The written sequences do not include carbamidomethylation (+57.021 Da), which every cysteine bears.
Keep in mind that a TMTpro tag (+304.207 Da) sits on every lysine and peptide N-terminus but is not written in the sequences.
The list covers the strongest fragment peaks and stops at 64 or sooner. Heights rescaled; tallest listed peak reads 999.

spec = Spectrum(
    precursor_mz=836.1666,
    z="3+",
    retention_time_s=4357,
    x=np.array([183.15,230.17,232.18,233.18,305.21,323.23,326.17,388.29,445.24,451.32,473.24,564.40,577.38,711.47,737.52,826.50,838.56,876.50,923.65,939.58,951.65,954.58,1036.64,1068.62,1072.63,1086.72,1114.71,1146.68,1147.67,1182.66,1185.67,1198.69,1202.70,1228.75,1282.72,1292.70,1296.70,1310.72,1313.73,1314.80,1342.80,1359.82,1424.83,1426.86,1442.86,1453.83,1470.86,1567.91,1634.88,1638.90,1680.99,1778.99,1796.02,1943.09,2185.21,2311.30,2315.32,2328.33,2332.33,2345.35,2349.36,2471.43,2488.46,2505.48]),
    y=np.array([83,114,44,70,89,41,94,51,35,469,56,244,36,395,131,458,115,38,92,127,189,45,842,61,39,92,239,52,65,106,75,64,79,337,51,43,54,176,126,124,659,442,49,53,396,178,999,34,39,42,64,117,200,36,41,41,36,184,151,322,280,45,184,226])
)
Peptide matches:
1. KTLYNNQPIDFLK (prob. 0.99)
Modifications: only the fixed ones
Molecular formula: C98[13C]21H191N21[15N]6O30
Error: +0.1 ppm
Matched intensity: 66%
Protein: Bleomycin hydrolase (Blmh, P70645)
Position in protein: 297-309
Species: Rattus norvegicus
Precursor neutral mass: 2505.478 Da
Assigned peaks:
| m/z | ion |
|---|---|
| 305.21 | intact tag |
| 326.17 | int. PID |
| 451.32 | y1 |
| 473.24 | int. PIDF |
| 564.40 | y2 |
| 711.47 | y3 |
| 737.52 | b1 |
| 826.50 | y4 |
| 838.56 | b2 |
| 923.65 | a3 |
| 939.58 | y5 |
| 951.65 | b3 |
| 1036.64 | y6 |
| 1086.72 | a4 |
| 1114.71 | b4 |
| 1146.68 | y7-H2O |
| 1147.67 | y7-NH3 |
| 1228.75 | b5 |
| 1314.80 | a6 |
| 1342.80 | b6 |
| 1442.86 | a7 |
| 1453.83 | b7-NH3 |
| 1470.86 | b7 |
| 1567.91 | b8 |
| 1680.99 | b9 |
| 1778.99 | b10-NH3 |
| 1796.02 | b10 |
| 1943.09 | b11 |

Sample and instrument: The sample originates from Rattus norvegicus. Recorded for this sample: material: hippocampus; time: aged (70 weeks old at start); tmt mix: ethanol gavage and water gavage rats; fraction: 18. The enzyme used for digestion was trypsin. The measurements were made on Q Exactive HF.